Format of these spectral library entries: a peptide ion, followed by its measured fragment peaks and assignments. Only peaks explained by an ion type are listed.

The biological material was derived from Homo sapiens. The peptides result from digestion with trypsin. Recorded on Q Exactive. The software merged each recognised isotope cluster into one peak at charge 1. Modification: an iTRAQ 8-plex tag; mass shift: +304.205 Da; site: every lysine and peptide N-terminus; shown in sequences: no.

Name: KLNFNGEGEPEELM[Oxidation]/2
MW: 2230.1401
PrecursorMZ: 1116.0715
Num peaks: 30
166.0534 16 y1
199.1075 5 internal EP-CO
215.1395 3 y2-CH4SO
227.1027 14 internal EP
279.1372 14 y2
305.2110 8 intact tag
356.1455 30 internal EPE
390.1701 6 y3-H2O
469.2306 21 internal PEEL
570.2782 11 y5-CH4SO
616.2656 7 y5-H2O
634.2761 61 y5
737.5082 24 b1
850.5919 11 b2
903.9849 2 b11-NH3++
964.6423 7 b3
968.4940 9 b12-NH3++
1084.0841 11 prec-CH4SO++
1225.7523 12 b5
1411.8131 13 b7
1468.8354 11 b8
1569.8690 5 a9
1579.8601 9 b9-H2O
1597.8785 100 b9
1694.9275 9 b10
1823.9772 27 b11
1925.0146 4 a12
1953.0182 61 b12
2038.0917 4 a13
2066.1082 23 b13
Confidence in the match: confident